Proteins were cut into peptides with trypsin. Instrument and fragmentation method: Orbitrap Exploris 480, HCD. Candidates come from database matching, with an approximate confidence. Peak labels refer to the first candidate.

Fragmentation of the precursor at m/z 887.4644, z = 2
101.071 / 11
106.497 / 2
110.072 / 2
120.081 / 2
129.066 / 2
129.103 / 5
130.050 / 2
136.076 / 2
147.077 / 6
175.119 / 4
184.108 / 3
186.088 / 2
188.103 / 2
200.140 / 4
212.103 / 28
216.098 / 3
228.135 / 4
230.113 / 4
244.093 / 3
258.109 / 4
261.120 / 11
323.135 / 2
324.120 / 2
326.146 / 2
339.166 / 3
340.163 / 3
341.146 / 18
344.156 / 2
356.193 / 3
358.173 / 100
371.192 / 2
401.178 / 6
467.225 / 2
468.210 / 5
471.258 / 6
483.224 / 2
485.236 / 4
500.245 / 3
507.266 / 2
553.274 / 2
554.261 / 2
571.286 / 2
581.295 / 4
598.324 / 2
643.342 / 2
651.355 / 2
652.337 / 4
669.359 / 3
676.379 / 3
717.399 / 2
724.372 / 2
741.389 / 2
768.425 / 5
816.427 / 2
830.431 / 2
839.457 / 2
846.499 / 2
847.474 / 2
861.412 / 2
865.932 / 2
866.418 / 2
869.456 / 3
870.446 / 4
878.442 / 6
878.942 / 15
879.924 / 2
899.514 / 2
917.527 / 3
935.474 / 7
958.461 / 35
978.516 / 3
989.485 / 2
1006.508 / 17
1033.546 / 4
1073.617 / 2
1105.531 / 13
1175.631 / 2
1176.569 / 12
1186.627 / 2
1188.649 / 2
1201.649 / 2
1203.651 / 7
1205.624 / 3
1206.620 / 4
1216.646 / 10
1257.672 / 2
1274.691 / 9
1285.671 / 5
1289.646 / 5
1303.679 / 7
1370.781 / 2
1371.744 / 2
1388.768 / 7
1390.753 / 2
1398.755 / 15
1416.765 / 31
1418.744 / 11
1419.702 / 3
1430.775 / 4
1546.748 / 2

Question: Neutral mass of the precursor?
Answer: Multiplying (m/z − 1.00728) by 2 gives a neutral mass of 1772.914 Da.

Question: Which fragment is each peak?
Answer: y1 (147.077); y2 (261.120); y3 (358.173); y4 (471.258); y7 (768.425); y8 (839.457); y10 (1033.546); y12 (1203.651); y13 (1274.691); y15 (1430.775); b2 (216.098); b3 (344.156); b4 (401.178); b5 (500.245); b6 (571.286); b8 (741.389); b10 (935.474); b11 (1006.508); b13 (1216.646); b14 (1303.679); b14(2+) (652.337); b15 (1416.765); y1-18 (129.066); y1-17 (130.050); y2-17 (244.093); y3-18 (340.163); y3-17 (341.146); y12-17 (1186.627); y13-17 (1257.672); b3-18 (326.146); b5-17 (483.224); b6-18 (553.274); b6-17 (554.261); b8-17 (724.372); b11-17 (989.485); b14-18 (1285.671); b14-18(2+) (643.342); b15-18 (1398.755); a2 (188.103); a11 (978.516); a13 (1188.649); a15 (1388.768); int PN-28 (184.108); int QG (186.088); int PN (212.103); int GVA (228.135); int TQ (230.113); int QGVA (356.193); immonium Q (101.071); immonium H (110.072)

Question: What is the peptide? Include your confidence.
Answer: NTQGVAGLGHAPISLPNQ (confident, 98%)

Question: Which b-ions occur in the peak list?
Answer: b2, b3, b4, b5, b6, b8, b10, b11, b13, b14 and b15.

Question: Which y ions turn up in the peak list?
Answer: y1, y2, y3, y4, y7, y8, y10, y12, y13 and y15.

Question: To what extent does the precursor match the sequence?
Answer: The calculated m/z equals 887.4657; accordingly, the error equals -1.5 ppm.

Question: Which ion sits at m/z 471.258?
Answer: Assignment for m/z 471.258: y4, i.e. the last 4 residues (LPNQ), charge 1+.